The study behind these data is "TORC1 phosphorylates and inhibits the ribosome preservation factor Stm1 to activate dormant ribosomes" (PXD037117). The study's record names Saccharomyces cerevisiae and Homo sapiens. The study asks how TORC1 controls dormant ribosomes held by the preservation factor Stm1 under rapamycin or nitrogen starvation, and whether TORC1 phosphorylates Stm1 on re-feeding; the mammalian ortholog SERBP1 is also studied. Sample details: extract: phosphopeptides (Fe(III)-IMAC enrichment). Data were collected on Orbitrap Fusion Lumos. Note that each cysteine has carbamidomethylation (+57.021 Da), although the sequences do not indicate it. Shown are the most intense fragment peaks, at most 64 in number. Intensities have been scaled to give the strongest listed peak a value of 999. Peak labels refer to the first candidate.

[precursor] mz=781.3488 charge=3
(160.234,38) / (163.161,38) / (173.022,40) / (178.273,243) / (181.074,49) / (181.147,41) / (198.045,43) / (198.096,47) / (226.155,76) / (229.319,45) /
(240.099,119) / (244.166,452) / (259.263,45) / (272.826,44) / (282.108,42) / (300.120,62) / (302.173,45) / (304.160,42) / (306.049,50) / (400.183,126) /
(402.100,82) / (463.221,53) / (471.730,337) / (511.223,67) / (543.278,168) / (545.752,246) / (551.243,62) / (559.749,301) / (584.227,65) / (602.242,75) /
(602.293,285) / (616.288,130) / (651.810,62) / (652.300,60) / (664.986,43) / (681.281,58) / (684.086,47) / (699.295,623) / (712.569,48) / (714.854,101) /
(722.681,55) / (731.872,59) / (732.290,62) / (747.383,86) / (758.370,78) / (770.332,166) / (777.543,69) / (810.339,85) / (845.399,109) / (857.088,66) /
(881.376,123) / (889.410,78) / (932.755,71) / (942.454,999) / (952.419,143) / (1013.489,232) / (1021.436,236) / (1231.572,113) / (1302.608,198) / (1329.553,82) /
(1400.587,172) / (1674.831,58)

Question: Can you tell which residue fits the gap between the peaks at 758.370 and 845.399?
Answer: Spacing 87.029 -> serine (S), residue mass 87.032.

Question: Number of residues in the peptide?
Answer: The peptide has 23 residues.

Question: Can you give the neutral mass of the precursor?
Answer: From (m/z − 1.00728) × 3 we get 2341.025 Da.

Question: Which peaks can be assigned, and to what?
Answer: {"y9": 942.454, "y2": 244.166, "y9^2": 471.730, "b12-H3PO4^2": 559.749, "b11-H3PO4": 1021.436, "y10": 1013.489, "b14-H3PO4": 1302.608, "b14": 1400.587, "y5": 543.278, "b10": 952.419, "b13-H3PO4^2": 616.288, "int. DNAV": 400.183, "b9": 881.376, "b13-H3PO4": 1231.572, "y8": 845.399, "b8": 810.339, "b13": 1329.553, "y7": 758.370, "y2-H2O": 226.155, "b6": 602.242, "b11-H3PO4^2": 511.223, "b6-H2O": 584.227, "b14-H3PO4^2": 651.810, "int. PSD": 300.120, "b14-H3PO4^2 isotope": 652.300, "y9-NH3^2": 463.221, "int. PSD-H2O": 282.108}

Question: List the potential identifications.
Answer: DSDNAVHAAAS[+79.9663]PLAPSNTPSDPK
Chance of being right: 99%